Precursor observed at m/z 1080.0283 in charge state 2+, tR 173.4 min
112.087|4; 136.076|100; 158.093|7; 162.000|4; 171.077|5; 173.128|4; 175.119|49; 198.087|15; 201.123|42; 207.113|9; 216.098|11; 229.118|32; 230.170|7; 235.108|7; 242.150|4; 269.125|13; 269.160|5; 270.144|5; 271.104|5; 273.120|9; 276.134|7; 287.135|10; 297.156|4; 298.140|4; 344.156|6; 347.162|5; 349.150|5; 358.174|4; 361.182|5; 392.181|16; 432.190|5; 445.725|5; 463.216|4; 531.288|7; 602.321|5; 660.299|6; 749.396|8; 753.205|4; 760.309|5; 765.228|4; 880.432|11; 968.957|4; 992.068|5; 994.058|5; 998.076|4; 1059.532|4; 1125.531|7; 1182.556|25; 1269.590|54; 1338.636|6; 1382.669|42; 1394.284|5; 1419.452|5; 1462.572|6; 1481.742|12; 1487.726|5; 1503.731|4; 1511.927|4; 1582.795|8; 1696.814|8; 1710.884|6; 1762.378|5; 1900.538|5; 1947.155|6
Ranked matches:
1) DLYANTVLSGGSTMFAGIADR	confident, 99%
Monoisotopic mass: 2158.0365 Da; Precursor error: +2.6 ppm; Species: Mytilus galloprovincialis
Marked peaks: imm(Y) (136.076) | y13 (1269.590) | y1 (175.119) | y14 (1382.669) | a2 (201.123) | b2 (229.118) | y12 (1182.556) | b3 (392.181) | internal NT-H2O (198.087) | internal ANT-H2O (269.125) | y15 (1481.742) | y8 (880.432) | internal NT (216.098) | internal ANT (287.135) | internal YA-CO (207.113) | y2-NH3 (273.120) | y17 (1696.814) | y7 (749.396) | y16 (1582.795) | y11 (1125.531) | y5 (531.288) | y1-NH3 (158.093) | internal YA (235.108) | internal FAG (276.134) | y3-NH3 (344.156) | b6-H2O (660.299) | y6 (602.321) | internal YAN (349.150) | y3 (361.182) | b4 (463.216) | imm(R-NH3) (112.087) | internal AGI (242.150)

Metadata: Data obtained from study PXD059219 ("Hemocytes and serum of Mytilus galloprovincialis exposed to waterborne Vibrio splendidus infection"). The biological source of the sample is Mytilus galloprovincialis. Sample conditions: run type: fraction series; material: hemocytes; tmt mix: 5 control and 5 Vibrio splendidus infected pools; fraction: high pH fraction 5. Protease for the digest: trypsin. What were the spectra measured on? LTQ Orbitrap Elite.